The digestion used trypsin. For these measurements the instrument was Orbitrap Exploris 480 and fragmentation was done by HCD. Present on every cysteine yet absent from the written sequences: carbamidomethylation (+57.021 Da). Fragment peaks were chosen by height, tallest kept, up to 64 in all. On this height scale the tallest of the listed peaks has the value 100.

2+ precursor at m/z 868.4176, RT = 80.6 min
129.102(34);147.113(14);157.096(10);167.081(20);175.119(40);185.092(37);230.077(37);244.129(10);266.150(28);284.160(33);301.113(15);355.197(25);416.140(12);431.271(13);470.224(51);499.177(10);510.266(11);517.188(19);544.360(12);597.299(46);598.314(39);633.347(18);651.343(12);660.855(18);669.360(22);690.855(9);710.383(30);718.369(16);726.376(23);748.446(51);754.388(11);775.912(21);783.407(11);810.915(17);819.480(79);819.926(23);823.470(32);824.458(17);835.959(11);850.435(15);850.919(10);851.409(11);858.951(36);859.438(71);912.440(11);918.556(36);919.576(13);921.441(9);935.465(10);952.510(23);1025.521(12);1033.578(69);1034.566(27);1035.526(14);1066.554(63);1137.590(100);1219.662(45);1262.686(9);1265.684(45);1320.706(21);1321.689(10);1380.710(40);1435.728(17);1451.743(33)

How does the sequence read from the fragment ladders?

Precursor record: m/z 868.4176 | charge 2+ | neutral mass 1734.821 Da.

The y ions, taken from the C-terminus, build up from water plus a proton (19.018):
y1 175.119: +156.101 = R
y3 431.271: +256.152 = a gap that could be K + Q
y4 544.360: +113.089 = L/I
y6 748.446: +204.086 = a gap that could be F + G
y7 819.480: +71.034 = A
y8 918.556: +99.076 = V
y9 1033.578: +115.022 = D
y10 1219.662: +186.084 = W
y11 1320.706: +101.044 = T
y12 1435.728: +115.022 = D
From the end of the y ladder to the whole peptide (MH+): 300.10 = a gap that this step does not resolve

b series, read from the N-terminus, starting from a proton (1.007):
b2 230.077: +229.070 = a gap that could be D + N
b3 301.113: +71.036 = A
b4 416.140: +115.027 = D
b5 517.188: +101.048 = T

The steps fix {229.070}ADTWDVA{204.086}L{256.152}R, where a mass stands for residues that they leave open. L = Leu or Ile.

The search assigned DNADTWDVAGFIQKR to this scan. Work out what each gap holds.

The gap of 229.070 is DN, calculated 229.070.
The gap of 204.086 is GF, calculated 204.090.
The gap of 256.152 is QK, calculated 256.154.
Its calculated mass is 1734.833 Da, and the precursor gives 1734.821.

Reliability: fairly confident
Matched peaks: y1 (175.119) | b2 (230.077) | b3 (301.113) | b4 (416.140) | y3 (431.271) | b5-H2O (499.177) | b5 (517.188) | y4 (544.360) | y11++ (660.855) | y12++ (718.369) | y6 (748.446) | y14++ (810.915) | y7 (819.480) | y8 (918.556) | y9 (1033.578) | y10 (1219.662) | y11 (1320.706) | y12 (1435.728)